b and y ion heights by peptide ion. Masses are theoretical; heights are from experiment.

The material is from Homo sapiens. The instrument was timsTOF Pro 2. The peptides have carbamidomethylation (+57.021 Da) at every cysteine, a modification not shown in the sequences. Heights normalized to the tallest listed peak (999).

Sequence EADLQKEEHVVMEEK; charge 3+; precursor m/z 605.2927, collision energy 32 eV
276.155	999 <y2>
316.114	702 <b3>
536.238	832 <y4>
557.257	545 <b5>
629.311	686 <y10^2>
635.307	767 <y5>
639.820	567 <b11^2>
693.340	491 <y11^2>
734.375	956 <y6>
769.861	707 <b13^2>
807.396	567 <y13^2>
814.394	659 <b7>
871.434	313 <y7>
943.437	561 <b8>

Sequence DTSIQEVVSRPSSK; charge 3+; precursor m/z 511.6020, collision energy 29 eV
380.719	368 <y7^2>
418.230	381 <y4>
494.775	408 <y9^2>
558.804	893 <y10^2>
574.331	322 <y5>
615.346	274 <y11^2>
650.331	610 <b12^2>
658.862	674 <y12^2>
661.363	509 <y6>
693.847	67 <b13^2>
760.431	999 <y7>
859.500	583 <y8>
988.542	506 <y9>
1116.601	136 <y10>

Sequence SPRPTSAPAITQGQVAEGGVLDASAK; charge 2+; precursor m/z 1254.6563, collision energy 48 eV
305.182	964 <y3>
341.193	823 <b3>
376.219	999 <y4>
697.363	952 <b7>
817.441	329 <y9>
1207.643	500 <b12>

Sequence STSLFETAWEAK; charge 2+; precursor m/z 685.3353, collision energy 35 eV
276.119	570 <b3>
347.193	160 <y3>
389.203	498 <b4>
533.272	461 <y4>
536.271	276 <b5>
604.309	360 <y5>
665.314	312 <b6>
705.357	818 <y6>
834.399	999 <y7>
837.399	352 <b8>
981.468	705 <y8>
1023.478	174 <b9>
1094.552	661 <y9>
1181.584	251 <y10>

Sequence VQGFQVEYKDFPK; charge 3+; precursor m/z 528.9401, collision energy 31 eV
244.166	744 <y2>
391.234	568 <y3>
399.213	591 <y6^2>
432.224	316 <b4>
463.735	443 <y7^2>
506.261	359 <y4>
513.269	402 <y8^2>
560.283	255 <b5>
577.298	420 <y9^2>
634.356	550 <y5>
650.832	400 <y10^2>
679.343	999 <y11^2>
788.394	119 <b7>
797.419	359 <y6>
926.462	330 <y7>
1025.530	278 <y8>

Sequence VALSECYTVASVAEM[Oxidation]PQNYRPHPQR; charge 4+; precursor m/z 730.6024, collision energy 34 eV
284.197	578 <b3>
477.257	681 <y7^2>
500.271	549 <b5>
534.278	987 <y8^2>
646.834	647 <y10^2>
784.873	849 <y12^2>
820.392	999 <y13^2>
869.926	445 <y14^2>
913.442	987 <y15^2>
924.413	491 <b8>
948.960	543 <y16^2>
998.495	878 <y17^2>
1181.551	733 <b11>
1195.608	300 <y9>

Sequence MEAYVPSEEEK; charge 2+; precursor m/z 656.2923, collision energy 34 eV
261.090	999 <b2>
332.127	909 <b3>
495.191	718 <b4>
594.259	586 <b5>
718.325	921 <y6>
817.394	520 <y7>
980.457	724 <y8>
1051.494	867 <y9>

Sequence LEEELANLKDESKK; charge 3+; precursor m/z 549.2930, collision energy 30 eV
372.177	406 <b3>
491.282	299 <y4>
501.219	359 <b4>
516.788	490 <y9^2>
573.330	582 <y10^2>
606.309	540 <y5>
702.372	999 <y12^2>
734.404	189 <y6>
766.894	559 <y13^2>
847.488	220 <y7>
961.531	215 <y8>

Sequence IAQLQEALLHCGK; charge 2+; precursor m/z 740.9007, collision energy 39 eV
313.187	565 <b3>
426.271	624 <b4>
501.224	634 <y4>
554.330	604 <b5>
614.308	297 <y5>
683.372	580 <b6>
727.392	570 <y6>
798.429	999 <y7>
1055.530	463 <y9>
1168.614	239 <y10>

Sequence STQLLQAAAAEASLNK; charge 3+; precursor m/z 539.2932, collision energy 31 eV
317.146	999 <b3>
374.240	941 <y3>
430.230	489 <b4>
461.272	831 <y4>
532.309	725 <y5>
543.314	715 <b5>
661.352	657 <y6>
671.372	773 <b6>
732.389	725 <y7>
742.409	615 <b7>
803.426	694 <y8>
813.446	468 <b8>
874.463	405 <y9>
884.484	573 <b9>
945.500	500 <y10>
955.521	678 <b10>
1186.643	631 <y12>